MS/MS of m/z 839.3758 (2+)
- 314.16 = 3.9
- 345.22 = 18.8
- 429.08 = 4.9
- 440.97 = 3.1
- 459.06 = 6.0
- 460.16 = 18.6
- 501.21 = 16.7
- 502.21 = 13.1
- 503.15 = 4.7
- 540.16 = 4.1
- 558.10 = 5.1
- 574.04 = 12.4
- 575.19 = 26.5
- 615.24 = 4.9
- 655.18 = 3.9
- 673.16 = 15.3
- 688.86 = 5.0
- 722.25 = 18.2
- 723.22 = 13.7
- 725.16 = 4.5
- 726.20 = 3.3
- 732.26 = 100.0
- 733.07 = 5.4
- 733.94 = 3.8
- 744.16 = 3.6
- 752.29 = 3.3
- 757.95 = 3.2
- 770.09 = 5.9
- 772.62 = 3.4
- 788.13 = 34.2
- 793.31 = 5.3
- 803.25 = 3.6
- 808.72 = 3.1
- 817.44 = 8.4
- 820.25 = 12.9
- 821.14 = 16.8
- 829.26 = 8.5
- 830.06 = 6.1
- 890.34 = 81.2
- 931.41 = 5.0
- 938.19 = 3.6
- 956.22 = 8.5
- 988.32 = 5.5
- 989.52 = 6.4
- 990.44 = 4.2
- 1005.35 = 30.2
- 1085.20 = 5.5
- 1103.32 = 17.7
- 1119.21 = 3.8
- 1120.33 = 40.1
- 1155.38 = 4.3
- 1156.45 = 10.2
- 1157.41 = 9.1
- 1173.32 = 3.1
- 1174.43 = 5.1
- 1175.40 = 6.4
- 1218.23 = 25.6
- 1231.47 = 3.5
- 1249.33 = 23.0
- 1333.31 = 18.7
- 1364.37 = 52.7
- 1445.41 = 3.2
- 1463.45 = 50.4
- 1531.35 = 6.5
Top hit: TIVDEDDPAFDDPTK
How sure: 99%
Chemical formula: C72H108N16O30
Share of listed intensity explained: 73%
Bond coverage: 12 of 14
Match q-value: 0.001
Taxon: Halobacterium salinarum
Cleavage: one end was not made by the enzyme
Residues the ladder does not order: T1-I2, P13-T14
Fragment ions: y13 2+ (732.26), y8 (890.34), y12 (1364.37), y13 (1463.45), y10 (1120.33), b7 (788.13), y9 (1005.35), y5 (575.19), b11 (1218.23), y11 (1249.33), y3 (345.22), b12 (1333.31), y4 (460.16), y6 (722.25), b10 (1103.32), b6 (673.16), b9 (956.22), b14 (1531.35), b7-H2O (770.09), b10-H2O (1085.20), y9-NH3 (988.32), y7 (793.31), b4 (429.08), b5-H2O (540.16), b3 (314.16), b6-H2O (655.18), b9-H2O (938.19), y11-H2O (1231.47), y13-H2O (1445.41)

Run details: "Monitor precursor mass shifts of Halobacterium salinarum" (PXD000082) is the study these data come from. Species in the dataset: Halobacterium salinarum and Homo sapiens. The study monitors systematic precursor mass shifts in high-resolution LC-MS/MS proteomics data, using tryptic digests of Halobacterium salinarum NRC-1 lysates, including a gas vesicle-depleted lysate, and human lung adenocarcinoma cell line lysates. This run is a gas vesicle-depleted lysate of H. salinarum NRC-1. Digestion: trypsin. Instrument used: LTQ Orbitrap. Fragmentation used: CID. Expect fragment mass errors of up to 0.5 m/z.